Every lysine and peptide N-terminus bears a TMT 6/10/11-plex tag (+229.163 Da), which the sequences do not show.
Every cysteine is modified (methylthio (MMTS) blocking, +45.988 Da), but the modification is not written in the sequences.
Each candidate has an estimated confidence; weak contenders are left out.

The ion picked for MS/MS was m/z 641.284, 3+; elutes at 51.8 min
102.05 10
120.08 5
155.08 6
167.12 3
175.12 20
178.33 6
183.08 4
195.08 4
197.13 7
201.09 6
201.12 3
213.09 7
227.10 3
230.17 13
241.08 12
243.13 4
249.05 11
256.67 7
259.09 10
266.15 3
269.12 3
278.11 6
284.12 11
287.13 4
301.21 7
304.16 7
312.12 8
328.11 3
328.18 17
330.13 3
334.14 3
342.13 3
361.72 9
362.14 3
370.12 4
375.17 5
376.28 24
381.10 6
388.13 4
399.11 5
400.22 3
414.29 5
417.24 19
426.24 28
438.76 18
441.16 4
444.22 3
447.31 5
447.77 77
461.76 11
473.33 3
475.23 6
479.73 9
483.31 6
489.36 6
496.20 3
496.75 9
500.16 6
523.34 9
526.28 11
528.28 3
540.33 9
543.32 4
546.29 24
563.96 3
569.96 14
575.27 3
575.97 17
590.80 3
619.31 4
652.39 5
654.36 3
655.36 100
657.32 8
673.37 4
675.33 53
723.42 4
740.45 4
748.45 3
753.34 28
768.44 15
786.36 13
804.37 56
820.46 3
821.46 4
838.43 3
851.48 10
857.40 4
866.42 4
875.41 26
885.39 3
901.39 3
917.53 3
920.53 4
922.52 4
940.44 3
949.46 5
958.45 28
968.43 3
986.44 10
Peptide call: AIS(ph)GDLT(ph)AEEELER
ID confidence: 99%
Modified residues: phosphorylation on S3 and phosphorylation on T7; Elemental formula: C71[13C]4H127N18[15N]O35P2; Calculated mass: 1920.8322 Da; Neutral mass: 1920.830 Da; Order not shown by the fragments: S3-D5
Annotation: 102.05 (imm E), 175.12 (y1), 183.08 (AE-18 internal), 201.09 (AE internal), 230.17 (intact tag), 241.08 (EE-18 internal), 243.13 (EL internal), 259.09 (EE internal), 287.13 (y2-17), 301.21 (b1), 304.16 (y2), 312.12 (AEE-18 internal), 330.13 (AEE internal), 370.12 (EEE-18 internal), 388.13 (EEE internal), 400.22 (y3-17), 414.29 (b2), 417.24 (y3), 479.73 (y8-98^2), 483.31 (b3-98), 528.28 (y4-18), 540.33 (b4-98), 546.29 (y4), 655.36 (b5-98), 657.32 (y5-18), 675.33 (y5), 753.34 (b5), 768.44 (b6-98), 786.36 (y6-18), 804.37 (y6), 838.43 (a6), 857.40 (y7-18), 866.42 (b6), 875.41 (y7), 949.46 (b7-98), 958.45 (y8-98)

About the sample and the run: The sample originates from Mus musculus. The sample was digested using trypsin. Instrument of acquisition: Orbitrap Fusion Lumos.